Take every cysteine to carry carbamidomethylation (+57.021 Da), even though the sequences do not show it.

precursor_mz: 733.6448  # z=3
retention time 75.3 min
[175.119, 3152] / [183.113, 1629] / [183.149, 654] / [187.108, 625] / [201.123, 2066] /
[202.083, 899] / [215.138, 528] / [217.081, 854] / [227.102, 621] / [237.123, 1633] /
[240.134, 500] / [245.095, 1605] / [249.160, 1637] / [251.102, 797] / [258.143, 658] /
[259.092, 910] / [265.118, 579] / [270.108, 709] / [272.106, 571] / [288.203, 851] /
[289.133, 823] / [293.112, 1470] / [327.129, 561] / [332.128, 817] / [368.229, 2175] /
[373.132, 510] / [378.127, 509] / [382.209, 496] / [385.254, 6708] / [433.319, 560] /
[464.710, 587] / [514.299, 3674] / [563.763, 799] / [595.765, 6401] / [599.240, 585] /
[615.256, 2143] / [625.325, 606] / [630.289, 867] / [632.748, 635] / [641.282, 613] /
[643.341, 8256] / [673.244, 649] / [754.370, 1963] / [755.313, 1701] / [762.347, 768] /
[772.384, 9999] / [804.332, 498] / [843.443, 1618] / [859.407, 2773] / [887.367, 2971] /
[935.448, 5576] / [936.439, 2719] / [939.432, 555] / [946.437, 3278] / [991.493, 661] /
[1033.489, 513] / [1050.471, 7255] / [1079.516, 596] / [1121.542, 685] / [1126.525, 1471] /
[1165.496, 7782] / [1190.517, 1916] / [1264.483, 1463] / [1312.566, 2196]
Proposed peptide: CKGPGDASNFDDYEEEPLR (0.99)
Error: -4.4 ppm
Backbone bonds with an ion: 12 of 18
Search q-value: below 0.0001
Neutral mass: 2197.913 Da
Order not shown by the fragments: C1-K2, G3-D6, A7-N9
Assignments:
772.384: y6
643.341: y5
1165.496: y9
1050.471: y8
385.254: y3
935.448: y7
514.299: y4
175.119: y1
887.367: b9
1312.566: y10
368.229: y3-NH3
615.256: b6
754.370: y6-H2O
755.313: b8-H2O
293.112: internal-YE
1264.483: b12
259.092: internal-EE
202.083: internal-SN
288.203: y2
289.133: b2
270.108: internal-PGD
632.748: b12++
227.102: internal-EP
625.325: y5-H2O
265.118: internal-YE-CO
272.106: b2-NH3
327.129: internal-GPGD
378.127: internal-FDD

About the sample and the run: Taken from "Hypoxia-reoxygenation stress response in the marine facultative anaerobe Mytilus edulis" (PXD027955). The biological material was derived from Mytilus edulis. Digestive gland mitochondria; Pro-Q Diamond phosphoprotein enrichment; short SDS-PAGE, in-gel reduction, alkylation, trypsin digestion, StageTip cleanup; nano-LC reversed phase ESI-MS/MS on Q Exactive Plus, label-free. Recorded for this sample: material: digestive gland mitochondria; extract: phosphoprotein enrichment; treatment: normoxic control. Digested with trypsin.